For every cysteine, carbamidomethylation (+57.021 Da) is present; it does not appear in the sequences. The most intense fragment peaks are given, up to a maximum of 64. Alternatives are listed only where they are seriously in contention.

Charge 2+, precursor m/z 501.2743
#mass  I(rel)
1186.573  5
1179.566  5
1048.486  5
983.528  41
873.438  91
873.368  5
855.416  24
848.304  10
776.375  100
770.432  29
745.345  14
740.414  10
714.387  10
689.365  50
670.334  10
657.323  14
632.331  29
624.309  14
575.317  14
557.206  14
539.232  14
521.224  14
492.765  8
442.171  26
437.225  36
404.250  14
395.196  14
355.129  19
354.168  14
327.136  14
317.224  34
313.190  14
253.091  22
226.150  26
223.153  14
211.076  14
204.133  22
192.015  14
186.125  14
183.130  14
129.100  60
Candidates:
#1 KPSGGGGGSLGK, 99%
Formula: C41H72N14O15; Precursor mass error: +3.9 ppm; Intensity explained: 49%; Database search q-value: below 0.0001; Order taken from the database: none
Explained peaks:
y(2) 204.133
y(3) 317.224
y(4) 404.250
y(7) 575.317
y(8) 632.331
y(9) 689.365
y(10) 776.375
y(11) 873.438
y(11)²⁺ 437.225
b(3) 313.190
b(11) 855.416
y(2)-H2O 186.125
p-NH3²⁺ 492.765

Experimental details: Species: Oryctolagus cuniculus cuniculus. The study asks whether 18 generations of selection for daily growth in a paternal rabbit line changed seminal traits, seminal plasma and sperm proteome, and fertility, comparing two groups re-derived from vitrified embryos. This dataset is the spectral library for spermatozoon membrane proteins, built from a pool of all membrane samples. Sample details: strain: paternal line R; material: spermatozoa. The protease used was trypsin. Instrument: TripleTOF 5600.